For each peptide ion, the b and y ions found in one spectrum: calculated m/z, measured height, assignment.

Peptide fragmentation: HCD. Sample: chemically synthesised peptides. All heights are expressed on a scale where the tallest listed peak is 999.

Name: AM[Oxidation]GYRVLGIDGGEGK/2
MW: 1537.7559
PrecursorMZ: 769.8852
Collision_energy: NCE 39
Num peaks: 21
147.113 370 y1
204.134 999 y2
219.080 50 b2
276.101 30 b3
333.177 90 y3
390.198 130 y4
447.220 390 y5
562.247 160 y6
595.266 70 b5
660.849 30 y13++
675.331 30 y7
694.334 20 b6
732.352 120 y8
807.418 30 b7
845.436 60 y9
864.440 80 b8
944.505 50 y10
977.524 20 b9
1092.551 40 b10
1206.594 30 b12
1320.691 50 y13

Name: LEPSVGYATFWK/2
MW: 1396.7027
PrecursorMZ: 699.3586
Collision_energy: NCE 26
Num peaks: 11
147.113 30 y1
243.134 120 b2
333.192 30 y2
578.295 999 y10++
581.308 20 y4
652.345 30 y5
815.409 40 y6
872.430 170 y7
971.499 80 y8
1058.531 80 y9
1155.583 250 y10

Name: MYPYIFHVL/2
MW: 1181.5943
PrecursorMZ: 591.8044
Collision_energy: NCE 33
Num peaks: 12
132.102 40 y1
231.170 190 y2
295.111 310 b2
368.229 749 y3
396.226 20 y6++
444.753 999 y7++
515.298 450 y4
526.284 30 y8++
628.382 509 y5
791.445 559 y6
888.498 899 y7
1051.561 60 y8

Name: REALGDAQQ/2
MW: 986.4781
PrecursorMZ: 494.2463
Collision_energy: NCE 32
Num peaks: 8
147.076 509 y1
275.135 20 y2
357.188 60 b3
470.272 180 b4
527.294 100 b5
642.321 999 b6
713.358 410 b7
841.416 549 b8

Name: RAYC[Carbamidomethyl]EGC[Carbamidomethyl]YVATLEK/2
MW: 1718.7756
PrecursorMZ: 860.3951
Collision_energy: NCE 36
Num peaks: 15
147.113 340 y1
276.155 300 y2
389.239 320 y3
449.171 80 b7++
490.287 230 y4
530.702 250 b8++
561.324 190 y5
580.237 150 b9++
680.282 170 b5
737.304 180 b6
897.334 789 b7
1060.397 999 b8
1159.466 370 b9
1230.503 260 b10
1331.551 270 b11

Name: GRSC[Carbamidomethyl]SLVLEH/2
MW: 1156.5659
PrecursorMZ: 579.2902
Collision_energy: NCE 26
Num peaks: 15
156.077 999 y1
214.130 20 b2
285.119 280 y2
331.158 10 b6++
380.692 50 b7++
398.203 190 y3
437.234 50 b8++
497.272 50 y4
501.755 30 b9++
550.779 10 y9++
661.309 100 b6
760.377 350 b7
873.461 420 b8
944.451 20 y8
1002.504 979 b9

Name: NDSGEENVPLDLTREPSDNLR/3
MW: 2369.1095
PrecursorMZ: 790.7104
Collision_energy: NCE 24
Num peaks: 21
230.077 240 b2
317.109 60 b3
374.131 20 b4
402.246 30 y3
503.173 50 b5
544.278 20 y9++
600.820 50 y10++
632.216 30 b6
658.334 30 y11++
701.358 20 y6
714.876 10 y12++
746.259 20 b7
763.402 999 y13++
812.936 150 y14++
845.327 90 b8
869.958 230 y15++
934.479 260 y16++
999.000 90 y17++
1027.511 290 y18++
1071.027 270 y19++
1128.541 10 y20++